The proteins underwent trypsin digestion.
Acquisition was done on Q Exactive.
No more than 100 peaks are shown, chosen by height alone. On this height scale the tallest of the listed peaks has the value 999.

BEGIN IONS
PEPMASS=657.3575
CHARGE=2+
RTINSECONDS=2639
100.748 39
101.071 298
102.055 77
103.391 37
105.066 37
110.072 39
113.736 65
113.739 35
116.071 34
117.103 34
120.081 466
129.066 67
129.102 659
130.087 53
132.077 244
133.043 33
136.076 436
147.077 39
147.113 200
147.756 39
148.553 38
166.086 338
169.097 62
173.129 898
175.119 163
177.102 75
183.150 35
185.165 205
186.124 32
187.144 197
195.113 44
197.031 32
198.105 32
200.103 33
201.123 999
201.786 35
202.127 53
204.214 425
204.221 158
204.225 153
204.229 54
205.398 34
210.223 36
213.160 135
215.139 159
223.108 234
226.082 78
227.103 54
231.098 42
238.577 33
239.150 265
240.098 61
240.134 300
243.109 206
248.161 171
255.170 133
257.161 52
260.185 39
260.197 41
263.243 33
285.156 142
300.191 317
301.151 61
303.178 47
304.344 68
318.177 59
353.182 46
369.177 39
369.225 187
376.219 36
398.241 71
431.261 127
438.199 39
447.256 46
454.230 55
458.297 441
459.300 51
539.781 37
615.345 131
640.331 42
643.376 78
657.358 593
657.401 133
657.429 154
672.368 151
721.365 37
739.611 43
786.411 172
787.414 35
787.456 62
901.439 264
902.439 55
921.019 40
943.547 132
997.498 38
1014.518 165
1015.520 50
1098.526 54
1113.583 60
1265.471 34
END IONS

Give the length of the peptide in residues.
Length: 13 residues.

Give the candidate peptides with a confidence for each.
SIVLDNGPAAQTK
Confidence in the match: secure

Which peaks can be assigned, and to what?
147.11 y1 | 248.16 y2 | 376.22 y3 | 447.26 y4 | 615.35 y6 | 672.37 y7 | 786.41 y8 | 901.44 y9 | 1014.52 y10 | 1113.58 y11 | 201.12 b2 | 300.19 b3 | 129.10 y1-H2O | 130.09 y1-NH3 | 997.50 y10-NH3 | 173.13 a2 | 657.36 precursor++ | 240.13 PAA internal | 301.15 AQT internal | 101.07 imm. Q | 202.13 b2 M+1 | 787.41 y8 M+1 | 902.44 y9 M+1 | 1015.52 y10 M+1

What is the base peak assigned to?
For m/z 201.123, the assignment is b2: the first 2 residues (SI), charge 1+.